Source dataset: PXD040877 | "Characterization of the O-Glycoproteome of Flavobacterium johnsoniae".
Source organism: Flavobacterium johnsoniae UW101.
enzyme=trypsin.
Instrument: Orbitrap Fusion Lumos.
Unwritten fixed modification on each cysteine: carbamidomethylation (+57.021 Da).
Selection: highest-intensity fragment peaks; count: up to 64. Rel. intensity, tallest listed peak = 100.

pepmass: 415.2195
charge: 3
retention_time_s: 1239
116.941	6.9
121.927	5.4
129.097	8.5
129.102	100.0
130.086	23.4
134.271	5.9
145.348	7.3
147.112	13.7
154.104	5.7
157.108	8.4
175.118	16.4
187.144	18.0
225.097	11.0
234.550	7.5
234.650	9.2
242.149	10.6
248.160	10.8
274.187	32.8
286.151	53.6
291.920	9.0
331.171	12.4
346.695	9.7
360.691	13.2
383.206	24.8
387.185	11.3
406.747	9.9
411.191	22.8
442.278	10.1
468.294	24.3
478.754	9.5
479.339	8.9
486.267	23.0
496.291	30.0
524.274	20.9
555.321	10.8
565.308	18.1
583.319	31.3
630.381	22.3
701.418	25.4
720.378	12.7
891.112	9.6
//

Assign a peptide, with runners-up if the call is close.
REPISHIM(+31.99)TK - fairly confident, 90%

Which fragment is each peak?
y1-H2O+ (129.102); y1-NH3+ (130.086); y1+ (147.112); y2+ (248.160); b2+ (286.151); y5++ (331.171); b6++ (360.691); b3+ (383.206); y3+ (411.191); a4+ (468.294); b4+ (496.291); y4+ (524.274); a5+ (555.321); b5-H2O+ (565.308); b5+ (583.319); b6+ (720.378)

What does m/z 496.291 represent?
Peak at m/z 496.291, assigned b4+: the first 4 residues (REPI), charge 1+.